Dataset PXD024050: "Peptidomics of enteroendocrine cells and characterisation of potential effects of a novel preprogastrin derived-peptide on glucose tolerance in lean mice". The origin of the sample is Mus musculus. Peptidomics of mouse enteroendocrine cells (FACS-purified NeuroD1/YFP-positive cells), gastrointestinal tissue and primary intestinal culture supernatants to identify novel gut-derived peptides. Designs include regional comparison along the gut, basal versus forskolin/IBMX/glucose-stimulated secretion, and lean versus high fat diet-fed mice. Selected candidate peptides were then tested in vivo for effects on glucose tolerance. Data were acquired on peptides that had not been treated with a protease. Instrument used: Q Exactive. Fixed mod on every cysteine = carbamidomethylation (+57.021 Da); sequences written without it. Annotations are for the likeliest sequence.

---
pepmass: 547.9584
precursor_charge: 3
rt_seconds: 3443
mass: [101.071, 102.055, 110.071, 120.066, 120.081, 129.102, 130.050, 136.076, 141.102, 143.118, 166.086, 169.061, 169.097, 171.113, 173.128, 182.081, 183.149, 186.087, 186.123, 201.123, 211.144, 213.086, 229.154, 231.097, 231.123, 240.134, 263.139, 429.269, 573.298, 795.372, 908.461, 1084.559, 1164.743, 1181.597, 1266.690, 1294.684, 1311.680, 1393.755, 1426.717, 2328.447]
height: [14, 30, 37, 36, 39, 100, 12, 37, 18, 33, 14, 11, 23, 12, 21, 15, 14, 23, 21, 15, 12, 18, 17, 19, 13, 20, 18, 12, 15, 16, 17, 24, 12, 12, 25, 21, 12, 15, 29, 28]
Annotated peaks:
120.066: y1 +T
1084.559: b9
1181.597: b10 +P
1294.684: b11 +I
1393.755: b12 +V
102.055: y1-H2O
231.097: y2-H2O
1266.690: a11
110.071: imm. H
What it could be: {"KHLEINPDHPIVET": "strong"}
Modified residues: none | Formula: C73H116N20O23 | Monoisotopic mass: 1640.8522 Da | Matched intensity: 25% | From protein: Heat shock protein HSP 90-beta (Hsp90ab1, P11499) | Protein's organism: Mus musculus | Stretches of unproven order: K1-H9